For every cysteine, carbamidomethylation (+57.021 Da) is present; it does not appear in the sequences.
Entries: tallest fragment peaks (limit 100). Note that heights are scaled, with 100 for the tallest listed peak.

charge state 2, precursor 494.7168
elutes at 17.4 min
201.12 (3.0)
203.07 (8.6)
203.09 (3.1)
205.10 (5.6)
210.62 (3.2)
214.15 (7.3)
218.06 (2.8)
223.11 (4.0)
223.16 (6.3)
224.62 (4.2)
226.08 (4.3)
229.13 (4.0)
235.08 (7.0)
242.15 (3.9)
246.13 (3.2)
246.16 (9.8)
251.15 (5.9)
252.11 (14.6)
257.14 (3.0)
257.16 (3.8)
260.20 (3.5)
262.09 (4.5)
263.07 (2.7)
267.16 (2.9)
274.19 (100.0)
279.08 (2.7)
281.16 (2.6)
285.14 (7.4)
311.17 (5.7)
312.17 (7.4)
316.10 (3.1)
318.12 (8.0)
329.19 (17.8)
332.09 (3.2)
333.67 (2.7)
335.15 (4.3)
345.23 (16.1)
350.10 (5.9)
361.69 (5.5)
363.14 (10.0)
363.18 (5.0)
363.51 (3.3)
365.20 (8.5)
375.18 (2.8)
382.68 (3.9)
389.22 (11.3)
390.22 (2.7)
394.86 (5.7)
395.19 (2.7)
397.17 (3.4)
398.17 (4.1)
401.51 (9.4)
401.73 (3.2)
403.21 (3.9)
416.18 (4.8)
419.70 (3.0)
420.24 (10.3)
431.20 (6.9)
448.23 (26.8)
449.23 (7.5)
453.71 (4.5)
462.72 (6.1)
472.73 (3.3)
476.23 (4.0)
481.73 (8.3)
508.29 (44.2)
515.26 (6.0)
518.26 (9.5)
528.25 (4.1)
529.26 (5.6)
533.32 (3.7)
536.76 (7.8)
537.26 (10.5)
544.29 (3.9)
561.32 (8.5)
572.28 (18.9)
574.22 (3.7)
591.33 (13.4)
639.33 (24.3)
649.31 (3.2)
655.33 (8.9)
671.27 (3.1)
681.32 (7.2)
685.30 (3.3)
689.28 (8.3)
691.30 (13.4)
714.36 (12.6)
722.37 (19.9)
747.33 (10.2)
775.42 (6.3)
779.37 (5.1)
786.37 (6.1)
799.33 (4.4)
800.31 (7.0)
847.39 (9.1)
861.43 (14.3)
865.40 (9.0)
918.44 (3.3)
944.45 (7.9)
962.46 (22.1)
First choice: SDM(ox)MYVAR
Estimated probability: 90%
Not ruled out: none
PTMs: oxidation on M3 | Molecular formula: C40H65N11O14S2 | Theoretical neutral mass: 987.4154 Da | Share of listed intensity explained: 18% | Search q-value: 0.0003 | Observed mass: 987.419 Da
Interpreted peaks:
b2: 203.07
y2-NH3: 229.13
y2: 246.16
b3-H2O: 332.09
y3: 345.23
b3: 350.10
p-CH4SO 2+: 462.72
y4: 508.29
y5: 639.33
y6-CH4SO: 722.37
y6: 786.37

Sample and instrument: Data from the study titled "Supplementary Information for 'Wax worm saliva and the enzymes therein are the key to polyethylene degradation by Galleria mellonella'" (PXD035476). The origin of the sample is Galleria mellonella. Experimental condition: material: saliva; time: larva; medium: beeswax. The sample was digested using trypsin. Acquisition instrument: Q Exactive HF.